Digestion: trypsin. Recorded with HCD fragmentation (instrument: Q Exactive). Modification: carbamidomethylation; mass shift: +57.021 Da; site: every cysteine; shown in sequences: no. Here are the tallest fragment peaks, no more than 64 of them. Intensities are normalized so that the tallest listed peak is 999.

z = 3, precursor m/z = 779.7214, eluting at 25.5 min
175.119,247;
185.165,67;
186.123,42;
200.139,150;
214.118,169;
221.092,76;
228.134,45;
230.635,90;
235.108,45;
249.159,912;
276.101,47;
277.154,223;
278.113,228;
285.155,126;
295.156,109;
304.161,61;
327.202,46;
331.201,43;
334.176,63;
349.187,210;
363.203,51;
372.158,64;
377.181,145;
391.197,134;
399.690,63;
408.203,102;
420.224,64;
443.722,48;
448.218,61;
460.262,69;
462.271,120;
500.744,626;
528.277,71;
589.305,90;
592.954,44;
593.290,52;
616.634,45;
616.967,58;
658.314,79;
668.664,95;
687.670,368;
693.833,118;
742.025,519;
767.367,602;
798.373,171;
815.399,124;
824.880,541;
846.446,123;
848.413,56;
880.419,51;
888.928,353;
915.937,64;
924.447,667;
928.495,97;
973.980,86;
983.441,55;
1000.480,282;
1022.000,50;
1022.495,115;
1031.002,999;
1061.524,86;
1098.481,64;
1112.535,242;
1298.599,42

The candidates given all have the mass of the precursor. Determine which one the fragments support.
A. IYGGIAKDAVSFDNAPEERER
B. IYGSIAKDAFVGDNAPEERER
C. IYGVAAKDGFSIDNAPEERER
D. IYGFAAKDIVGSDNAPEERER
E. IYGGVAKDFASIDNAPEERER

Candidate E. b and y ion matches: 17 for A, 15 for B, 16 for C, 15 for D and 23 for E.

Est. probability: 99%
Assigned peaks: 175.119 = y1 | 304.161 = y2 | 460.262 = y3 | 230.635 = y3^2 | 589.305 = y4 | 295.156 = y4^2 | 815.399 = y6 | 408.203 = y6^2 | 443.722 = y7^2 | 1000.480 = y8 | 500.744 = y8^2 | 658.314 = y11^2 | 693.833 = y12^2 | 767.367 = y13^2 | 824.880 = y14^2 | 888.928 = y15^2 | 924.447 = y16^2 | 973.980 = y17^2 | 668.664 = y18^3 | 1031.002 = y19^2 | 687.670 = y19^3 | 1112.535 = y20^2 | 742.025 = y20^3 | 277.154 = b2 | 334.176 = b3 | 391.197 = b4 | 798.373 = y6-NH3 | 399.690 = y6-NH3^2 | 1098.481 = y9-NH3 | 1298.599 = y11-NH3 | 880.419 = y15-NH3^2 | 915.937 = y16-NH3^2 | 1022.000 = y19-H2O^2 | 1022.495 = y19-NH3^2 | 249.159 = a2 | 363.203 = a4 | 200.139 = int AK | 214.118 = int GGV | 221.092 = int YG | 228.134 = int GVA | 278.113 = int YGG | 285.155 = int GGVA | 377.181 = int YGGV